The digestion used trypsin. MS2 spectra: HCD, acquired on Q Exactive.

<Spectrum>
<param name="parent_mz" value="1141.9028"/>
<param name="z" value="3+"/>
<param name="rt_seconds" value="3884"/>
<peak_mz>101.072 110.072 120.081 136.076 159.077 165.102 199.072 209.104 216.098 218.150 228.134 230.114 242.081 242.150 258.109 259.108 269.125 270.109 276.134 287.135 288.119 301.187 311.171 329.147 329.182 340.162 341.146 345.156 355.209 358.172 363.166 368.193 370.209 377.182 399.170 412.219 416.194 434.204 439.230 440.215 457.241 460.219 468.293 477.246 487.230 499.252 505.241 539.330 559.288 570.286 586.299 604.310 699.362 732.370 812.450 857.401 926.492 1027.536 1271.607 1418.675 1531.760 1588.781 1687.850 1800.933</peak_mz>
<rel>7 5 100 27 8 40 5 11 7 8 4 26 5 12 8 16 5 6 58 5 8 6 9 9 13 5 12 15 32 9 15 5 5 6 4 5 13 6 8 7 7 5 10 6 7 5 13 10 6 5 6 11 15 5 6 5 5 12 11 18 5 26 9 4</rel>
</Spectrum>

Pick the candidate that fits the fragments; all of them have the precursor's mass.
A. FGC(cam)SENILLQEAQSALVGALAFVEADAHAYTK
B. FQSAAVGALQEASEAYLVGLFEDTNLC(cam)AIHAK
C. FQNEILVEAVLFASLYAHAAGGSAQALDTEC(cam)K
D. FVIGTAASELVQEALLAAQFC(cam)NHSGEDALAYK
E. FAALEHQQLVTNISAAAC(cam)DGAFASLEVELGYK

The answer is B. Count the b and y ions that match: 1 for A, 20 for B, 2 for C, 0 for D and 0 for E.

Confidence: almost certain
Peak labels:
218.150: y2
355.209: y3
468.293: y4
539.330: y5
699.362: y6
812.450: y7
926.492: y8
1027.536: y9
1271.607: y11
1418.675: y12
1531.760: y13
1588.781: y14
1687.850: y15
1800.933: y16
276.134: b2
363.166: b3
434.204: b4
505.241: b5
604.310: b6
732.370: b8
259.108: b2-17
345.156: b3-18
416.194: b4-18
487.230: b5-18
586.299: b6-18
477.246: a5
159.077: internal SA
209.104: internal HA
216.098: internal QS
228.134: internal NL
230.114: internal SAA
242.150: internal LQ
258.109: internal QE
269.125: internal QSA-18
270.109: internal EAS-18
287.135: internal QSA
288.119: internal EAS
311.171: internal TNL-18
329.147: internal QEA
329.182: internal TNL
358.172: internal QSAA
370.209: internal GALQ
101.072: imm(Q)
110.072: imm(H)
120.081: imm(F)
136.076: imm(Y)